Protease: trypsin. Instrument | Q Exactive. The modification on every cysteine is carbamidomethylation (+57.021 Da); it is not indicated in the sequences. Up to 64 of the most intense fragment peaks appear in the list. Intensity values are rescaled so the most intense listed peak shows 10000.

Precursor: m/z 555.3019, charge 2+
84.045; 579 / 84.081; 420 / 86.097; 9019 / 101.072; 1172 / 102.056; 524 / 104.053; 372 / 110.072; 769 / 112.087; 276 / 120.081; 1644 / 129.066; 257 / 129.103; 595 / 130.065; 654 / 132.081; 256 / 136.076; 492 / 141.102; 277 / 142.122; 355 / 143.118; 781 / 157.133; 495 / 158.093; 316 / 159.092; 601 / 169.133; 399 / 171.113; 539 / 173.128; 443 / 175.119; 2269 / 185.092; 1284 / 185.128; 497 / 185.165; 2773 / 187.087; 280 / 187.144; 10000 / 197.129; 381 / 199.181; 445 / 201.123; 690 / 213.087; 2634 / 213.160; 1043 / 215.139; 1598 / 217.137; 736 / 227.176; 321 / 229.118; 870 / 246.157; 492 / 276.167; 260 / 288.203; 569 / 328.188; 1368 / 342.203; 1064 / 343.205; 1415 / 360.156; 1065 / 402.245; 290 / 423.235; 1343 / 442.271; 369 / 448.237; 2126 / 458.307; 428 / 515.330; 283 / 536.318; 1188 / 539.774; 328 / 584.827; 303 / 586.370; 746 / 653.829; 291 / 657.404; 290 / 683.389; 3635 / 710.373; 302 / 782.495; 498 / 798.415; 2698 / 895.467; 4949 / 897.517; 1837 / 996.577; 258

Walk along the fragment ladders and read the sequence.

With m/z 555.3019 and charge 2+, the precursor has a neutral mass of 1108.589 Da.

y series, reading in from the C-terminus, initial value water plus a proton (19.018):
y1 175.119: +156.101 = R
y2 276.167: +101.048 = T
y3 423.235: +147.068 = F
y4 536.318: +113.083 = L/I
y5 683.389: +147.071 = F
y6 798.415: +115.026 = D
y7 895.467: +97.052 = P
Remainder from the last y ion to MH+: 214.13 = maybe L/I + T; order not shown

From these steps alone: [214.13 Da]PDFLFTR. Leu and Ile weigh the same, so both are written L.

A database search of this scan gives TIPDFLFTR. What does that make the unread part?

214.13 = TI (calculated 214.132)
Calculated mass 1108.592 Da; observed 1108.589 Da.

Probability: 0.99
Labelled peaks:
| m/z | ion |
|---|---|
| 175.12 | y1 |
| 276.17 | y2 |
| 423.24 | y3 |
| 536.32 | y4 |
| 683.39 | y5 |
| 798.42 | y6 |
| 895.47 | y7 |
| 448.24 | y7^2 |
| 215.14 | b2 |
| 158.09 | y1-NH3 |
| 197.13 | b2-H2O |
| 187.14 | a2 |
| 185.09 | internal PD-CO |
| 213.09 | internal PD |
| 360.16 | internal PDF |
| 86.10 | L/I immonium |
| 112.09 | R-NH3 immonium |
| 120.08 | F immonium |